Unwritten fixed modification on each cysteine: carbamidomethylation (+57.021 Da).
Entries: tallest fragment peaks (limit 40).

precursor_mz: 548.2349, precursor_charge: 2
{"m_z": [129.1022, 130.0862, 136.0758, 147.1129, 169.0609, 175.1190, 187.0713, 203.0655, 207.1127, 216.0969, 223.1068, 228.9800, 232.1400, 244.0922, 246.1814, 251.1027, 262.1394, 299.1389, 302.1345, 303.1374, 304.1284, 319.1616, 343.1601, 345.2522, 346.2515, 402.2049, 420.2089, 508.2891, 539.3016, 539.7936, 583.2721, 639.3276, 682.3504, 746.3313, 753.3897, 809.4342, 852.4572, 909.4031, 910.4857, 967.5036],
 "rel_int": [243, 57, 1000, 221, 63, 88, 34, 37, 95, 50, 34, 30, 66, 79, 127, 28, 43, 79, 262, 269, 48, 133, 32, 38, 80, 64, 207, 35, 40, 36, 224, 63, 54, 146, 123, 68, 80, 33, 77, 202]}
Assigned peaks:
147.1129,y1 +K
262.1394,y2 +D
319.1616,y3 +G
420.2089,y4 +T
583.2721,y5 +Y
746.3313,y6 +Y
909.4031,y7 +Y
187.0713,b2 +EG
129.1022,y1-H2O
130.0862,y1-NH3
302.1345,y3-NH3
169.0609,b2-H2O
136.0758,imm. Y
Sequence: EGYYYTGDK, very strong
Mods: none; Formula: C50H66N10O18; Calculated monoisotopic mass: 1094.4557 Da; Mass error: -0.4 ppm; Explained intensity: 57%; Cleavages seen: 7 of 8; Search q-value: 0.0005; Observed mass: 1094.455 Da

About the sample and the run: The sample: organism: Metallosphaera javensis and Candidatus Micrarchaeota ARM-1; material: whole cells; treatment: co-culture with symbiont ARM-1. The sample was digested using trypsin. Run on Orbitrap Exploris 480, fragmented with HCD.